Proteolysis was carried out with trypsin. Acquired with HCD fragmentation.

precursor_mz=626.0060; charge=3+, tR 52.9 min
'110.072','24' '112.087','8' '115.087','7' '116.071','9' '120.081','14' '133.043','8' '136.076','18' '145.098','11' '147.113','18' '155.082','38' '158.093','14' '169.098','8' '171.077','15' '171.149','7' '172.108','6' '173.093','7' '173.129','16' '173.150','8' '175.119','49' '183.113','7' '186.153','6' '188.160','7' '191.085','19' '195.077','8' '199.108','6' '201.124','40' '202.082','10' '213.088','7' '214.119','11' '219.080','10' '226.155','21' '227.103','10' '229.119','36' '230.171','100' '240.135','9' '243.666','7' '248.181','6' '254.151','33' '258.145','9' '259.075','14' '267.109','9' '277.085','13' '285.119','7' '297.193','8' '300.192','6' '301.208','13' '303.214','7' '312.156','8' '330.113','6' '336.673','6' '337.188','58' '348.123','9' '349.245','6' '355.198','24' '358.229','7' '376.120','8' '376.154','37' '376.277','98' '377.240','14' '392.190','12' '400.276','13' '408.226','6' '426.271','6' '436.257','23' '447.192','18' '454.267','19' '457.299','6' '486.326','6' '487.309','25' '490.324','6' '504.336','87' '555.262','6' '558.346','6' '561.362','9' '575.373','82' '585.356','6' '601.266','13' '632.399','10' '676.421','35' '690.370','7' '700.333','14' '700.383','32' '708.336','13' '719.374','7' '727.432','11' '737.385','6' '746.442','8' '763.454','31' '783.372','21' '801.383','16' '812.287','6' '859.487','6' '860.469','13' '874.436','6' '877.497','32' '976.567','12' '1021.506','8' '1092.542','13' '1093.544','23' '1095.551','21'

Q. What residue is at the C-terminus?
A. The residue is lysine (K).

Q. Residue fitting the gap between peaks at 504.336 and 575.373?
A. gap=71.037; residue=alanine (A); residue mass=71.037

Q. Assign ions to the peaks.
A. y1 (376.277) | y2 (504.336) | y3 (575.373) | y4 (676.421) | y5 (763.454) | y6 (877.497) | y7 (976.567) | b2 (229.119) | b3 (376.154) | b4 (447.192) | b6 (601.266) | b7 (700.333) | b8 (801.383) | y2-H2O (486.326) | y2-NH3 (487.309) | y3-NH3 (558.346) | y6-H2O (859.487) | y6-NH3 (860.469) | b3-CH4SO (312.156) | b8-CH4SO (737.385) | b8-H2O (783.372) | b11-H2O (1095.551) | a2 (201.124) | GVT-H2O internal (240.135) | PGV internal (254.151) | GVT internal (258.145) | VTV internal (300.192) | EM(+15.99)A-H2O internal (330.113) | EM(+15.99)A internal (348.123) | PGVT internal (355.198) | PGVTV internal (454.267) | intact tag (230.171)

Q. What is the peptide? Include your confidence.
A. VEM(+15.99)APGVTVVNSTAQK(+229.16)
Certainty: firm, 99%
Next best: none close

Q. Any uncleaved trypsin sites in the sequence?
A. Missed cleavages: none.

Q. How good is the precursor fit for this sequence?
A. A theoretical m/z of 626.0064 puts the error at -0.7 ppm.